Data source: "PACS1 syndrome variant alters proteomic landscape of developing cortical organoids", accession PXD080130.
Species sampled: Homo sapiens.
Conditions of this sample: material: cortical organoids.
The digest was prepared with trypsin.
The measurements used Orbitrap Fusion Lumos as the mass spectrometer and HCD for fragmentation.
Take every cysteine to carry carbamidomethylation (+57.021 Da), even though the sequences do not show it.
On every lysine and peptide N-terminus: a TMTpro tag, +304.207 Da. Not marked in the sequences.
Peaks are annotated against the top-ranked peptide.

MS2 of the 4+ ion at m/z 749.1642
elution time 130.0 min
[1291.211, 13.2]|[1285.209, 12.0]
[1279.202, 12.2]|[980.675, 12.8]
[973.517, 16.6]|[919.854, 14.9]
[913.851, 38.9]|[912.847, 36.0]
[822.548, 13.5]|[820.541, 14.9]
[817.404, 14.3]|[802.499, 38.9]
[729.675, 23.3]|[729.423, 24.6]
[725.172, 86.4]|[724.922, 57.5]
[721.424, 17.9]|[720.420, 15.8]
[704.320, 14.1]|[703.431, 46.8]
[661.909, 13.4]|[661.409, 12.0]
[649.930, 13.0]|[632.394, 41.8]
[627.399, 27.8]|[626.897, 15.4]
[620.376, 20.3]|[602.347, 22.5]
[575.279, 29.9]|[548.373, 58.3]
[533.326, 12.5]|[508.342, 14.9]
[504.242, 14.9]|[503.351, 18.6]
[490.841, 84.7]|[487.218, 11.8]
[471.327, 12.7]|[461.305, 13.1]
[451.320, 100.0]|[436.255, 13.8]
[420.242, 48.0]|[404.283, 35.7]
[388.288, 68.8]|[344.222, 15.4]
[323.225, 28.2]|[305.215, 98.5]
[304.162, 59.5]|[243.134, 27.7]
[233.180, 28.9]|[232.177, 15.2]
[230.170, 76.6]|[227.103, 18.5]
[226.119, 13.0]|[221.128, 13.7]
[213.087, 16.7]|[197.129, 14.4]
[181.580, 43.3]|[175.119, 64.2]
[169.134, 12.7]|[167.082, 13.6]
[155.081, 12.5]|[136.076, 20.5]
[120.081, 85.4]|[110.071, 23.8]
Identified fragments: 305.215 -> whole tag; 175.119 -> y(1); 304.162 -> y(2); 420.242 -> b(1); 575.279 -> y(5); 602.347 -> b(3)-98; 973.517 -> b(6)-98; 504.242 -> y(4); 817.404 -> y(7); 704.320 -> y(6); 533.326 -> b(2); 1279.202 -> y(16)-17^2; 487.218 -> y(4)-17
Call: DLS[Phospho]LEEIQKKLEAAEER - high
PTMs: phosphorylation on S3 | Formula: C109[13C]21H221N26[15N]6O44P | Observed mass: 2992.628 Da | Residues the ladder does not order: S3-K10, A14-E15